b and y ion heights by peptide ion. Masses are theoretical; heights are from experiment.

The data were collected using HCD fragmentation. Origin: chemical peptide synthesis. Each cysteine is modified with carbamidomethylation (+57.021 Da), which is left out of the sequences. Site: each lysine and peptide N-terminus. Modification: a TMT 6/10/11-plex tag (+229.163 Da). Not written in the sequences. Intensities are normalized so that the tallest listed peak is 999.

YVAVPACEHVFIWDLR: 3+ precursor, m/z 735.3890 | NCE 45
(175.119 340) y1
(288.203 809) y2
(393.234 370) b1
(403.230 20) y3
(492.302 509) b2
(563.339 999) b3
(589.309 30) y4
(628.818 30) b9++
(662.407 709) b4
(702.393 30) y5
(759.460 10) b5
(830.497 70) b6
(849.462 90) y6
(948.530 50) y7
(990.528 20) b7
(1085.589 20) y8
(1119.571 40) b8

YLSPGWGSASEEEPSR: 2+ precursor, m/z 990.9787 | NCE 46
(175.119 400) y1
(262.151 40) y2
(359.204 519) y3
(393.234 999) b1
(488.246 110) y4
(506.318 330) b2
(593.350 250) b3
(617.289 80) y5
(746.332 10) y6
(747.424 120) b5
(833.364 30) y7
(904.401 20) y8
(933.503 10) b6
(990.525 20) b7
(991.433 20) y9
(1048.454 40) y10
(1077.557 10) b8
(1291.555 10) y12
(1388.608 20) y13

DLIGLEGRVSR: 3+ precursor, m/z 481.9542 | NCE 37
(175.119 250) y1
(262.151 96) y2
(287.675 730) y5++
(345.197 346) b1
(361.219 135) y3
(437.249 115) y8++
(458.281 711) b2
(493.791 96) y9++
(542.322 115) b8++
(550.333 519) y10++
(571.365 211) b3
(574.342 38) y5
(591.856 38) b9++
(628.387 999) b4
(635.372 115) b10++
(703.385 38) y6
(741.471 269) b5
(816.469 19) y7
(870.513 154) b6
(873.490 135) y8
(927.535 38) b7
(986.574 38) y9

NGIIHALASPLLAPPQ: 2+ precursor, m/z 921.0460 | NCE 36
(147.076 90) y1
(244.129 559) y2
(341.182 999) y3
(344.213 10) b1
(401.235 20) b2
(412.219 30) y4
(510.314 120) b8++
(514.319 120) b3
(553.830 120) b9++
(602.356 60) b10++
(627.403 170) b4
(658.898 80) b11++
(715.440 20) b12++
(764.462 160) b5
(835.499 170) b6
(948.583 150) b7
(1019.620 130) b8
(1106.652 70) b9
(1316.789 40) b11
(1429.873 50) b12
(1500.910 30) b13

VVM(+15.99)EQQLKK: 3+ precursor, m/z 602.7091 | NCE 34
(329.239 999) b1
(367.270 160) y2++
(376.276 949) y1
(423.812 250) y3++
(428.307 460) b2
(487.842 220) y4++
(551.871 769) y5++
(616.392 270) y6++
(689.910 130) y7++
(704.385 110) b4
(715.926 140) b8++
(733.534 190) y2
(739.444 350) y8++
(846.618 70) y3

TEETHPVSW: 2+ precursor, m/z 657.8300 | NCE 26
(205.097 20) y1
(292.129 170) y2
(391.198 10) y3
(414.208 410) b5++
(460.260 30) b2
(462.735 160) b6++
(488.250 490) y4
(512.269 949) b7++
(555.785 519) b8++
(589.303 100) b3
(625.309 30) y5
(690.351 220) b4
(726.357 30) y6
(827.410 999) b5
(1023.531 30) b7

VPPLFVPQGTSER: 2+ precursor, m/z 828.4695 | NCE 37
(175.119 150) y1
(304.162 20) y2
(329.239 999) b1
(387.691 40) y7++
(391.194 20) y3
(426.291 40) b2
(492.241 20) y4
(549.263 50) y5
(615.828 40) y11++
(636.428 30) b4
(664.354 330) y12++
(677.321 20) y6
(774.374 519) y7
(783.497 60) b5
(873.442 100) y8
(882.565 30) b6
(1020.511 130) y9
(1133.595 70) y10
(1230.648 160) y11
(1327.700 699) y12

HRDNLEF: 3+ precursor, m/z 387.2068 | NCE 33
(166.086 450) y1
(262.169 20) b2++
(319.682 300) b3++
(367.229 20) b1
(376.704 999) b4++
(433.246 230) b5++
(497.767 280) b6++
(752.400 30) b4